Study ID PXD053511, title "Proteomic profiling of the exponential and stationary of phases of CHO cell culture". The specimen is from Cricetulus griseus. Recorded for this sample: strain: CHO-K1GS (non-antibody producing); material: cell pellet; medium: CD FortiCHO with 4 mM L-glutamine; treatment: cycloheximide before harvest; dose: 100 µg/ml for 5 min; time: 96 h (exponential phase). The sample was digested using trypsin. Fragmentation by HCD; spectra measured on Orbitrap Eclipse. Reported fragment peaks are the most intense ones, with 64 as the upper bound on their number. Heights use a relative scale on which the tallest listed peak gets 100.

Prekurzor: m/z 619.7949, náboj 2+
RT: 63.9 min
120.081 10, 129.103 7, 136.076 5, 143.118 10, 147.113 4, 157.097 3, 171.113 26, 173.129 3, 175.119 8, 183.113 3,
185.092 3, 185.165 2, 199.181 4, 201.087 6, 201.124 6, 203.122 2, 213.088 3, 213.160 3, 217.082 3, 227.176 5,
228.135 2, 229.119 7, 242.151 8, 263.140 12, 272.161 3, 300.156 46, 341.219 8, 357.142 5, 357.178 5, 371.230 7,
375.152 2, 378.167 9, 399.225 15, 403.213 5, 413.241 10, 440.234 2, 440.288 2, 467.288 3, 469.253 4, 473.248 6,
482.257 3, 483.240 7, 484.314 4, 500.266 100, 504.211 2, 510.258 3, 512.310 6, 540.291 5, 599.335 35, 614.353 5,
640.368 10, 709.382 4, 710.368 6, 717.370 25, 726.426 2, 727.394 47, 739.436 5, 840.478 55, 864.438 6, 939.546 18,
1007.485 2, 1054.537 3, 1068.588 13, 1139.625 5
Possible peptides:
1. DTGTFPFPSNR | 90%
Modified residues: none | Molecular formula: C55H79N15O18 | Calculated mass: 1237.5728 Da | Error: +2.0 ppm | Share of listed intensity explained: 10% | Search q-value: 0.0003 | Source protein: Zinc finger CCCH type, antiviral 1 (Zc3hav1, G3HH79) | Organism: Cricetulus griseus
Marked peaks:
717.370 y6
120.081 F immonium
175.119 y1
473.248 y4
864.438 y7
357.142 b4-H2O
217.082 b2
504.211 b5-H2O
375.152 b4
Probably mixed in: VAEVLQVPPMR, 2+, precursor 619.85. Ions: b2 171.113, b3 300.156, b4 399.225, y3 403.213, y4 500.266, b5 512.310, y5 599.335, b6 640.368, y6 727.394, b7 739.436, y7 840.478, y8 939.546, y9 1068.588, y10 1139.625